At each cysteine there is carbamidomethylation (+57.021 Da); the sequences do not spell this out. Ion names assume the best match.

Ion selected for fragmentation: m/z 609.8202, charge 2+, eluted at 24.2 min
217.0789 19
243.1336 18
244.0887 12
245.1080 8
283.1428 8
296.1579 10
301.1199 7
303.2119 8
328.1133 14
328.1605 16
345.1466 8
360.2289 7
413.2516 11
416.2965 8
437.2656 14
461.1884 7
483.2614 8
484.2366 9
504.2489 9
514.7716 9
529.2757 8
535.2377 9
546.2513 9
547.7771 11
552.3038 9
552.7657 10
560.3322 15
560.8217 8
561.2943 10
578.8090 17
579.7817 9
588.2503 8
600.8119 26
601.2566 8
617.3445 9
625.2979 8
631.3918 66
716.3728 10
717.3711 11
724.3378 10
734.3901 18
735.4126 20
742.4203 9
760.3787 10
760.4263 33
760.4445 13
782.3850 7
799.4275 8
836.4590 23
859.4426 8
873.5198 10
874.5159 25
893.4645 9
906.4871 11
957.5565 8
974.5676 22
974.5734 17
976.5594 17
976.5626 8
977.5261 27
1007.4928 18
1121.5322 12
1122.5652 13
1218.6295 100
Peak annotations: a2 217.0789; y2 303.2119; b3-H2O 328.1133; y3 416.2965; y7++ 437.2656; y9++ 552.3038; b5 588.2503; precursor-H2O++ 600.8119; y5 631.3918; y6-H2O 742.4203; y6 760.4263; y7 873.5198; y8 974.5676; precursor 1218.6295
Best match: DETLENTIKR, probability 0.99
Error: +0.5 ppm; Intensity explained: 38%; Bonds covered: 7 of 9; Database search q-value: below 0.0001; Protein match: TonB-dependent receptor, plug (Fjoh_1438, A5FJZ8); Residues: 32-41; Species: Flavobacterium johnsoniae; Observed mass: 1217.626 Da; Residues the ladder does not order: N6-T7, K9-R10

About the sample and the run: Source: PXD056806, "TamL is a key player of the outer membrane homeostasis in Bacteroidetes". The sample under study is from Flavobacterium johnsoniae. Recorded for this sample: medium: CYE medium. Cleavage enzyme: trypsin. Instrument for these spectra: timsTOF Pro.